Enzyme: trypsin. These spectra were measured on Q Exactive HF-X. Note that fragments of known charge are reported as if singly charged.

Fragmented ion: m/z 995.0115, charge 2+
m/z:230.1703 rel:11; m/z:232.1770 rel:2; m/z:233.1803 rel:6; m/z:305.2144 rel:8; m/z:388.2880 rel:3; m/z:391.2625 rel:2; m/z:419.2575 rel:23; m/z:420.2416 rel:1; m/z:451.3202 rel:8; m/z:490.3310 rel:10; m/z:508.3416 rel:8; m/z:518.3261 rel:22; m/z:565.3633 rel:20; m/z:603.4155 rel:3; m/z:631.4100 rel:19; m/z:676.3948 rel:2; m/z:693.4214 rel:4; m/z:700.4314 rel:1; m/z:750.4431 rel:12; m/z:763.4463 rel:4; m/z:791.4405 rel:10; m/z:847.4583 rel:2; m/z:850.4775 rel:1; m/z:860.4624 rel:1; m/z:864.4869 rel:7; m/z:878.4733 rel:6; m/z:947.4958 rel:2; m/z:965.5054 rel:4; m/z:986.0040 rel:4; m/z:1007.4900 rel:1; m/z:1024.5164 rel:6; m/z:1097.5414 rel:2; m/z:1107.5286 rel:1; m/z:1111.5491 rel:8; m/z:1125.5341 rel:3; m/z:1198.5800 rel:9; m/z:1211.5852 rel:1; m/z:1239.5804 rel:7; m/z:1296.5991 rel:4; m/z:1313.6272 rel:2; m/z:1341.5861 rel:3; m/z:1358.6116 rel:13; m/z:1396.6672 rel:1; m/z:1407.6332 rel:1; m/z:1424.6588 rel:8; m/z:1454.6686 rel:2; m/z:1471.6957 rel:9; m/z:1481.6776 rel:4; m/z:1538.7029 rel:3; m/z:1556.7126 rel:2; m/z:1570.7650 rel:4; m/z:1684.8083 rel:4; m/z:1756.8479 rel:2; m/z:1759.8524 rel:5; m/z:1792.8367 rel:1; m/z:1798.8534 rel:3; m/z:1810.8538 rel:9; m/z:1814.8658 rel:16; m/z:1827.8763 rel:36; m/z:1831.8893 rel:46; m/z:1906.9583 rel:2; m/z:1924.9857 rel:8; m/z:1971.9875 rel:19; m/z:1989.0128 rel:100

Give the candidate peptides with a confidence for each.
[+304.2071]-NVLC[+57.0215]SSC[+57.0215]NGQGGK[+304.2071] - confident, 99%

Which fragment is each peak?
305.21	tag ion
391.26	a1
419.26	b1
451.32	y1
490.33	a2
508.34	y2
518.33	b2
565.36	y3
603.42	a3
631.41	b3
676.39	y4-17
693.42	y4
750.44	y5
763.45	a4
791.44	b4
847.46	y6-17
850.48	a5
860.46	b5-18
864.49	y6
878.47	b5
947.50	b6-18
965.51	b6
986.00	precursor-18^2
1007.49	y7-17
1024.52	y7
1097.54	a7
1107.53	b7-18
1111.55	y8
1125.53	b7
1198.58	y9
1211.59	a8
1239.58	b8
1296.60	b9
1341.59	y10-17
1358.61	y10
1396.67	a10
1407.63	b10-17
1424.66	b10
1454.67	y11-17
1471.70	y11
1481.68	b11
1538.70	b12
1570.77	y12
1989.01	precursor